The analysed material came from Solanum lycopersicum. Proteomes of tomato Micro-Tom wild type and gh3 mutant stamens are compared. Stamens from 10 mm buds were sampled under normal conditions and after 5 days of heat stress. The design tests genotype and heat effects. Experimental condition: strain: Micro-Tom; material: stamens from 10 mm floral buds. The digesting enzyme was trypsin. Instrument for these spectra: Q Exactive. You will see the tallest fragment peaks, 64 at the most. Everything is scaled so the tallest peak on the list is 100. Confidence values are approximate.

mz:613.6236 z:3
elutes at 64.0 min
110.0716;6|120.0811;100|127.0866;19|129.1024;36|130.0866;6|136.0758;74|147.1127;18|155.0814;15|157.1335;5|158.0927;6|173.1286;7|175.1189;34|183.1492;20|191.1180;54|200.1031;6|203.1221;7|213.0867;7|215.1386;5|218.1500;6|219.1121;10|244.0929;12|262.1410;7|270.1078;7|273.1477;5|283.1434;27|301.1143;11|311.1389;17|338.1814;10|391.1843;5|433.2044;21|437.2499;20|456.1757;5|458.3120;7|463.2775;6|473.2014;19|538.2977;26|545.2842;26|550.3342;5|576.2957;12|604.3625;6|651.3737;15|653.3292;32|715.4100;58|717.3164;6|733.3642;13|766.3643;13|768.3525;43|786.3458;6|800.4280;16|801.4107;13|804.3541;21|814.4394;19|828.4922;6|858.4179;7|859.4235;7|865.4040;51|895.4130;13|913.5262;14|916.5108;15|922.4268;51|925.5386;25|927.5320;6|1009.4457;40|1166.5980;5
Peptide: NDKDPFSIGPDDTVYR (confidence 99%)
Modified residues: none | Precursor mass error: +0.4 ppm | Backbone bonds with an ion: 11 of 15 | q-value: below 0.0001 | Source protein: K Homology domain-containing protein (A0A3Q7F1Y7) | Protein positions: 31-46 | Precursor neutral mass: 1837.849 Da
Ion assignments:
110.0716;6 ?|120.0811;100 imm F|127.0866;19 int(GP-CO)|129.1024;36 ?|130.0866;6 ?|136.0758;74 imm Y|147.1127;18 ?|155.0814;15 int(GP)|157.1335;5 ?|158.0927;6 y1-NH3|173.1286;7 ?|175.1189;34 y1|183.1492;20 ?|191.1180;54 ?|200.1031;6 ?|203.1221;7 ?|213.0867;7 int(DP)|215.1386;5 ?|218.1500;6 ?|219.1121;10 ?|244.0929;12 ?|262.1410;7 ?|270.1078;7 int(GPD)|273.1477;5 ?|283.1434;27 ?|301.1143;11 ?|311.1389;17 ?|338.1814;10 y2|391.1843;5 ?|433.2044;21 y7++|437.2499;20 y3|456.1757;5 b4-NH3|458.3120;7 ?|463.2775;6 ?|473.2014;19 b4|538.2977;26 y4|545.2842;26 ?|550.3342;5 ?|576.2957;12 ?|604.3625;6 ?|651.3737;15 ?|653.3292;32 y5|715.4100;58 ?|717.3164;6 b6|733.3642;13 ?|766.3643;13 ?|768.3525;43 y6|786.3458;6 b7-H2O|800.4280;16 ?|801.4107;13 ?|804.3541;21 b7|814.4394;19 ?|828.4922;6 ?|858.4179;7 ?|859.4235;7 ?|865.4040;51 y7|895.4130;13 ?|913.5262;14 ?|916.5108;15 ?|922.4268;51 y8|925.5386;25 ?|927.5320;6 ?|1009.4457;40 ?|1166.5980;5 ?